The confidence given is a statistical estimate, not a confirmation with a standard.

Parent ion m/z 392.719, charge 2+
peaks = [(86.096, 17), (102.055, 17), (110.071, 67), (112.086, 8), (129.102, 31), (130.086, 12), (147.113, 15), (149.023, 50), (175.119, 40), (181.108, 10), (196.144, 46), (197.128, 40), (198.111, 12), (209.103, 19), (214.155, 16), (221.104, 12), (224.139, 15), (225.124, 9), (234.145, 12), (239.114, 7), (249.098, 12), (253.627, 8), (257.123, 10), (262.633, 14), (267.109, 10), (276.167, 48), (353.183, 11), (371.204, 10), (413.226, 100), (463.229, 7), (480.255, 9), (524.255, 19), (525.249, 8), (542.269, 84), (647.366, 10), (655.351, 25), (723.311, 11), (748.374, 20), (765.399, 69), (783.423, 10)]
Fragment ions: imm H at 110.071 | y1-H2O at 129.102 | y1-NH3 at 130.086 | y1 at 147.113 | a2 at 181.108 | b2 at 209.103 | y2 at 234.145 | b5 at 480.255 | y7 at 647.366
Shortlist:
1. HAVTAASK (near certain, 99%)
Modifications: none | Theoretical neutral mass: 783.4239 Da | Matched intensity: 20% | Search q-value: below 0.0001

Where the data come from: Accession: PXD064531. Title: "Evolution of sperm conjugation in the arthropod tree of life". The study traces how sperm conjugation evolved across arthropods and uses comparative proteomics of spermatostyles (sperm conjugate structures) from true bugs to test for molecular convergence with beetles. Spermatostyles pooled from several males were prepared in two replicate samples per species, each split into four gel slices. Sample conditions: organism: Cuerna striata; material: spermatostyles (pooled from several males); extract: SDS-PAGE gel slice, in-gel tryptic digest; fraction: gel slice 4. Proteolytic enzyme: trypsin. Instrument for these spectra: Orbitrap Fusion Lumos.